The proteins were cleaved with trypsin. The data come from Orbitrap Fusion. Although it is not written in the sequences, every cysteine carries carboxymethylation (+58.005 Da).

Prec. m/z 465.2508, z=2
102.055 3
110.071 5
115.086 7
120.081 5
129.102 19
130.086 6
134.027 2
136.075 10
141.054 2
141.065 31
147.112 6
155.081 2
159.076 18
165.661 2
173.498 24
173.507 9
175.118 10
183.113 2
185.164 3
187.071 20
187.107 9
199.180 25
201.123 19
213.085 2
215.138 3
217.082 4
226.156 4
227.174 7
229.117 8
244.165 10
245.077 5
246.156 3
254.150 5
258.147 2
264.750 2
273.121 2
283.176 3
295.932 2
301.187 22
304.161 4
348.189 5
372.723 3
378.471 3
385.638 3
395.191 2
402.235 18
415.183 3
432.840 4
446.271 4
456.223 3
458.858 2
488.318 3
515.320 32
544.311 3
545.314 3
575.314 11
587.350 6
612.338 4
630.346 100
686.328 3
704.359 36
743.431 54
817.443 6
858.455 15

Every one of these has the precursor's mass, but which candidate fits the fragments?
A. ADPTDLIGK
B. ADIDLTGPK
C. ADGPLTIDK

B, ADIDLTGPK. Matched b and y ions by option: 4 for A, 11 for B and 4 for C.

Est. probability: 99%
Fragment assignments: y1-H2O 129.102 | y1-NH3 130.086 | y1 147.112 | internal GP 155.081 | a2 159.076 | b2 187.071 | internal DI-CO 201.123 | internal LT 215.138 | y2-H2O 226.156 | internal DI 229.117 | y2 244.165 | y3-H2O 283.176 | y3 301.187 | y4 402.235 | b4 415.183 | y5 515.320 | y6-H2O 612.338 | y6 630.346 | b7 686.328 | y7 743.431 | y8 858.455